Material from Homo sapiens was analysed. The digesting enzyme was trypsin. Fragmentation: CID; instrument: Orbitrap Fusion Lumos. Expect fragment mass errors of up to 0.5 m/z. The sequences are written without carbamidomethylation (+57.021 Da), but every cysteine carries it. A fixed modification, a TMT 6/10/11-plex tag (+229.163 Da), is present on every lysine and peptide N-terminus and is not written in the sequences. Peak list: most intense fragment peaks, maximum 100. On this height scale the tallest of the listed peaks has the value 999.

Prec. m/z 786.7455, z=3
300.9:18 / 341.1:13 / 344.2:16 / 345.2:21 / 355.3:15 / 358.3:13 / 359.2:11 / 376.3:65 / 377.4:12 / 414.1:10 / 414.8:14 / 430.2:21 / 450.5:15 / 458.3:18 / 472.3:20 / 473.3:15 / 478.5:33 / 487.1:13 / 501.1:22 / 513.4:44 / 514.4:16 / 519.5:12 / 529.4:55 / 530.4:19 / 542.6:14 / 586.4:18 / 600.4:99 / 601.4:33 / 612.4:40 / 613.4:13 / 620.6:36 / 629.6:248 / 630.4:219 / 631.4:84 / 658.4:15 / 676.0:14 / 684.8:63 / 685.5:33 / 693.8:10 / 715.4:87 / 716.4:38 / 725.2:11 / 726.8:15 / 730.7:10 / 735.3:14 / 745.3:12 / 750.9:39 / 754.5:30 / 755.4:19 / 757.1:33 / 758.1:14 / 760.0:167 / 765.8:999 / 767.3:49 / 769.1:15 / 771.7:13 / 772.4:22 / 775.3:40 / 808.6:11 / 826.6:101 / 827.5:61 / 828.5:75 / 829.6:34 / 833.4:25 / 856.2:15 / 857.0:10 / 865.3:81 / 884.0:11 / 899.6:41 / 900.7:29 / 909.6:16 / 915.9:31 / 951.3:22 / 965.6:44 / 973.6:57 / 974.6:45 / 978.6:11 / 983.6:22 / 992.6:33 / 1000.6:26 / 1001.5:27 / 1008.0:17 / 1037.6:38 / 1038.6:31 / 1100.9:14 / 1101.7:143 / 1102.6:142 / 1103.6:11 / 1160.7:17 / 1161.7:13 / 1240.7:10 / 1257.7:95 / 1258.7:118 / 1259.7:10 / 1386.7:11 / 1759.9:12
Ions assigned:
376.3	y1
513.4	y2
600.4	y3
715.4	y4
828.5	y5
899.6	y6
1000.6	y7
1257.7	y9
629.6	y9^2
865.3	y13^2
951.3	y15^2
345.2	b1
529.4	b3
826.6	b6
973.6	b7
1101.7	b8
765.8	b12^2
612.4	b4-H2O
757.1	b12-H2O^2
377.4	y1 M+1
514.4	y2 M+1
530.4	b3 M+1
601.4	y3 M+1
613.4	b4-H2O M+1
716.4	y4 M+1
827.5	b6 M+1
829.6	y5 M+1
900.7	y6 M+1
974.6	b7 M+1
Proposed sequence: DLATPVM[Oxidation]QPCTALDSHK - near certain
Mods: oxidation on M7
Chemical formula: C95[13C]8H170N24[15N]2O32S2
Theoretical neutral mass: 2357.2125 Da
Share of listed intensity explained: 57%
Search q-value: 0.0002
Source protein: Gamma-taxilin (TXLNG, Q9NUQ3)
Species: Homo sapiens
Precursor neutral mass: 2357.215 Da
Order not shown by the fragments: P5-V6, P9-C10